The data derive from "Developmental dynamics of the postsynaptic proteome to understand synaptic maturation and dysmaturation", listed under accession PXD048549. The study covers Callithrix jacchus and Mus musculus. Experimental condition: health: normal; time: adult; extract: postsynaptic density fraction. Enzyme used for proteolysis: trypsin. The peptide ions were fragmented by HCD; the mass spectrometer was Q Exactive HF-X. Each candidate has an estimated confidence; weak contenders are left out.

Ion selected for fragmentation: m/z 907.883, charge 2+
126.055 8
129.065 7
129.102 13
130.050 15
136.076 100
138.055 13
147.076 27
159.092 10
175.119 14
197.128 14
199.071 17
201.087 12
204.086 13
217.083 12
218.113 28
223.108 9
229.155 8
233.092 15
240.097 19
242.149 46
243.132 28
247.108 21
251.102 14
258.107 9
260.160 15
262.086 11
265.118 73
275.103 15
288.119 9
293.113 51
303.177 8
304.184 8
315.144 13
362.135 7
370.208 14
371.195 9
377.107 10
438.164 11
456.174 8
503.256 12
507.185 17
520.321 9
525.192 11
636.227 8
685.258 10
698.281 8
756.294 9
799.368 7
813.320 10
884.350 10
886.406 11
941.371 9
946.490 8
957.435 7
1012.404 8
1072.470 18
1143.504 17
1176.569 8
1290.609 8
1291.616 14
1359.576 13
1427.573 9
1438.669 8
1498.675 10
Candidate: EYYSEADASHC[Carboxymethyl]IQQI
Conf.: very strong
Modifications: carboxymethylation on C11; Elemental formula: C77H111N19O30S; Monoisotopic mass: 1813.7465 Da; Bond coverage: 8 of 14; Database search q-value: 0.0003; Precursor neutral mass: 1813.751 Da; Specificity: one end was not made by the enzyme; Order not shown by the fragments: E1-Y2, S4-E5, H10-Q13, Q14-I15
Annotated peaks: 136.076 = Y immonium | 242.149 = y2-H2O | 243.132 = y2-NH3 | 258.107 = internal ADA | 260.160 = y2 | 265.118 = a2 | 275.103 = b2-H2O | 288.119 = internal SEA | 293.113 = b2 | 370.208 = y3-H2O | 371.195 = y3-NH3 | 438.164 = b3-H2O | 456.174 = b3 | 525.192 = b4-H2O | 799.368 = y6 | 886.406 = y7 | 957.435 = y8 | 1072.470 = y9 | 1143.504 = y10 | 1359.576 = y12